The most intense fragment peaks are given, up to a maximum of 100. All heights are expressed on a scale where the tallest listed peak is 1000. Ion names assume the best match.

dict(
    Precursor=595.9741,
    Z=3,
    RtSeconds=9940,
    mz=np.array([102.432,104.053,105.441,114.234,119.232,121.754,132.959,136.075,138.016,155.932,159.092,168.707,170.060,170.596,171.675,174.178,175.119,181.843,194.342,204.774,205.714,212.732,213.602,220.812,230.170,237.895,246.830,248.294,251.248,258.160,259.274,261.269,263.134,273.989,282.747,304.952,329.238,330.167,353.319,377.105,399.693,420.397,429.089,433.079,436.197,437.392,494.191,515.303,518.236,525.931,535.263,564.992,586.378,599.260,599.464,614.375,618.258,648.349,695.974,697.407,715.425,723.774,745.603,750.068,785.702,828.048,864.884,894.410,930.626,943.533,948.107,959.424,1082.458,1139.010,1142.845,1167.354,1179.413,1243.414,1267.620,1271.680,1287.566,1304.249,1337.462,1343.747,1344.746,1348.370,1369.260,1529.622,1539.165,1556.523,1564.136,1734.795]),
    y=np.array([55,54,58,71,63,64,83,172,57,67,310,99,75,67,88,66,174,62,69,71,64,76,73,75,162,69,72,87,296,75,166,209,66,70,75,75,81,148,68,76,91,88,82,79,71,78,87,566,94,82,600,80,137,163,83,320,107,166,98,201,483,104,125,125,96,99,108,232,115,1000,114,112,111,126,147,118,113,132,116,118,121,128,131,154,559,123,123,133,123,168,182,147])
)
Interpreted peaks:
m/z 104.053: immonium M
m/z 136.075: immonium Y
m/z 175.119: y1
m/z 230.170: intact tag
m/z 329.238: b1
m/z 330.167: internal EVT
m/z 436.197: y4
m/z 515.303: b3
m/z 535.263: y5-CH4SO
m/z 586.378: a4
m/z 599.260: y5
m/z 614.375: b4
m/z 648.349: y6-CH4SO
m/z 697.407: b5-H2O
m/z 715.425: b5
m/z 894.410: y8-CH4SO
m/z 943.533: b7
Interpretation: (+229.16)-VGEVTLDMIYGGM(+15.99)R
Certainty: confident, 99%
Molecular formula: C74[13C]4H129N18[15N]O24S2
Calculated monoisotopic mass: 1784.9004 Da
Explained intensity: 36%
Neutral mass: 1784.900 Da

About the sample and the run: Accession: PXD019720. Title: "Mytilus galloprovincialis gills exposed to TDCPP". The biological source of the sample is Mytilus galloprovincialis. The sample: run type: fraction series; material: gills; mixed conditions: control, solvent control (acetone) and TDCPP 10 µg/L at 7 and 28 days; extract: high pH reversed-phase peptide fraction; fraction: fraction 5. The proteins had been digested by trypsin. Mass spectrometer: LTQ Orbitrap Elite.